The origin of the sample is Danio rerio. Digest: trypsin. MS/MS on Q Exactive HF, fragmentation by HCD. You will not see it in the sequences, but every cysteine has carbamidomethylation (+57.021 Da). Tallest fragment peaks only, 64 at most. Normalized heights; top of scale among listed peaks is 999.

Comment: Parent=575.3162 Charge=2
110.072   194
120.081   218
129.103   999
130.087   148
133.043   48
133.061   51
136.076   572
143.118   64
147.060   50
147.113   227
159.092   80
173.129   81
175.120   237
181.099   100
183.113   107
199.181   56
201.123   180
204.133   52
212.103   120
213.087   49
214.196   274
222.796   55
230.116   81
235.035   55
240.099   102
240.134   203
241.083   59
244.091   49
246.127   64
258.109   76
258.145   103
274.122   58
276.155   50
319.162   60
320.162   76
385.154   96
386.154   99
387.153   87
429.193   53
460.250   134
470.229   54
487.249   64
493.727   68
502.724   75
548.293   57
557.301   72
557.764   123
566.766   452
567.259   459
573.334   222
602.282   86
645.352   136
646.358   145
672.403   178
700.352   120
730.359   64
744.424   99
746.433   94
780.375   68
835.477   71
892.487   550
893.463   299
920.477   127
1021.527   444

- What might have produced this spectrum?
  KEGYVLGLDR, very strong

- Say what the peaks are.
  immonium Y = 136.076; y8 = 892.487; y9 = 1021.527; y1 = 175.120; y5 = 573.334; b2-H2O = 240.134; y6 = 672.403; y4 = 460.250; b2 = 258.145; internal GYV = 320.162

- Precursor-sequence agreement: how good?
  m/z (calc) = 575.3168; error = -1.0 ppm.

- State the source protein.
  Fetuin B (fetub, E7FE90), residues 51 to 60.